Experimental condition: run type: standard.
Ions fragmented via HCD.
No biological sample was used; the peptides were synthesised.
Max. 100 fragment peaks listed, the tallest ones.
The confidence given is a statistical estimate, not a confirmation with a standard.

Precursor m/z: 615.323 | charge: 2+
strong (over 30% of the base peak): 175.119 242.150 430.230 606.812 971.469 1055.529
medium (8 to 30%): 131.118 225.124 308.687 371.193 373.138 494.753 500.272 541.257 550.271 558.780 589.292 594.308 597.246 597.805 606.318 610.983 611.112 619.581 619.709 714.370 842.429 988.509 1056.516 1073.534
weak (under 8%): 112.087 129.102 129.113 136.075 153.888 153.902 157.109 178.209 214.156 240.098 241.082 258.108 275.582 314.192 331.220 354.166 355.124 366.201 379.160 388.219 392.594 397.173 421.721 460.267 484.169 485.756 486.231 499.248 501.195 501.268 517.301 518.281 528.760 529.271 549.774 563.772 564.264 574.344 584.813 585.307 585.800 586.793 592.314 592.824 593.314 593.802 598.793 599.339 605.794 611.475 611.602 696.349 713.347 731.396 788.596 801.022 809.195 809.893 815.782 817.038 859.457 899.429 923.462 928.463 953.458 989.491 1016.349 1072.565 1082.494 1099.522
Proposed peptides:
1. LQEQDVWRR: 99%
Elemental formula: C53H84N18O16
Theoretical neutral mass: 1228.6313 Da
Backbone bonds with an ion: 8 of 8
Measured neutral mass: 1228.631 Da
Stretches of unproven order: none
Peak annotations: 112.087: imm(R-NH3); 129.113: imm(R); 157.109: y1-H2O; 175.119: y1; 214.156: a2; 225.124: b2-NH3; 240.098: internal QE-H2O; 242.150: b2; 258.108: internal QE; 308.687: y4++; 314.192: y2-NH3; 331.220: y2; 354.166: b3-NH3; 355.124: internal EQD-H2O; 366.201: y5++; 371.193: b3; 373.138: internal EQD; 421.721: y6-NH3++; 430.230: y6++; 494.753: y7++; 499.248: b4; 500.272: y3-NH3; 501.195: internal QEQD; 517.301: y3; 549.774: y8-H2O++; 550.271: y8-NH3++; 558.780: y8++; 597.246: b5-NH3; 599.339: y4-NH3; 606.318: p-H2O++; 606.812: p-NH3++; 713.347: b6; 714.370: y5-NH3; 731.396: y5; 842.429: y6-NH3; 859.457: y6; 899.429: b7; 971.469: y7-NH3; 1055.529: b8; 1099.522: y8-NH3